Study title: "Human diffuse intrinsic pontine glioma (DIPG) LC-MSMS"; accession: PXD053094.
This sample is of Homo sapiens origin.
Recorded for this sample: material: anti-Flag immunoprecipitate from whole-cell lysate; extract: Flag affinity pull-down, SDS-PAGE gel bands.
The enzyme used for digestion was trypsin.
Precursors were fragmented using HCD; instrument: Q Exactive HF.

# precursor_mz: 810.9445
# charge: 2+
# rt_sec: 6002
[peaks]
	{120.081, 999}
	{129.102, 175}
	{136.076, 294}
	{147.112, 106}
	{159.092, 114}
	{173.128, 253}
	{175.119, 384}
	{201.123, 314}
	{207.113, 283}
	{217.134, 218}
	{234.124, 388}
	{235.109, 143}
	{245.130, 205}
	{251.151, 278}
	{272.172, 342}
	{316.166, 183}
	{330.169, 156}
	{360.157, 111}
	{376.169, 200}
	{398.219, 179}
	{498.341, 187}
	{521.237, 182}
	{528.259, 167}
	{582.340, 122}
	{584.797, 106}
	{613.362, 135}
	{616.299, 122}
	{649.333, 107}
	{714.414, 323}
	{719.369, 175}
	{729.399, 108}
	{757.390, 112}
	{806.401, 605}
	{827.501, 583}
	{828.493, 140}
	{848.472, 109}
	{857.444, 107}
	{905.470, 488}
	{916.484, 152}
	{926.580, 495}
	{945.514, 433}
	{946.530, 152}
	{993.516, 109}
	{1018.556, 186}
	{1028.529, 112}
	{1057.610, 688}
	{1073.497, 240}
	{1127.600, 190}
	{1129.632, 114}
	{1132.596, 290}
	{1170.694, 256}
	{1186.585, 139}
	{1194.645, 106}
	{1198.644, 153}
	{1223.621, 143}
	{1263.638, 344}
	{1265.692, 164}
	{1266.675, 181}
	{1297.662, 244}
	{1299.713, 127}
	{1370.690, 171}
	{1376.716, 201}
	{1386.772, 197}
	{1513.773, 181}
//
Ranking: {"AYSELMVLTDLLPR": "secure"}
Molecular formula: C73H121N17O22S
Calculated monoisotopic mass: 1619.8593 Da
Mass error: +9.4 ppm
Cleavages seen: 9 of 13
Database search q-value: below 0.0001
From protein: Mediator of RNA polymerase II transcription subunit 14 (MED14, O60244)
Location: 62-75
Organism: Homo sapiens
Fragment assignments: 1057.61 = y9; 827.50 = y7; 175.12 = y1; 272.17 = y2; 714.41 = y6; 136.08 = imm Y; 207.11 = a2; 1170.69 = y10; 1386.77 = y12; 498.34 = y4; 330.17 = int(SEL); 235.11 = b2; 613.36 = y5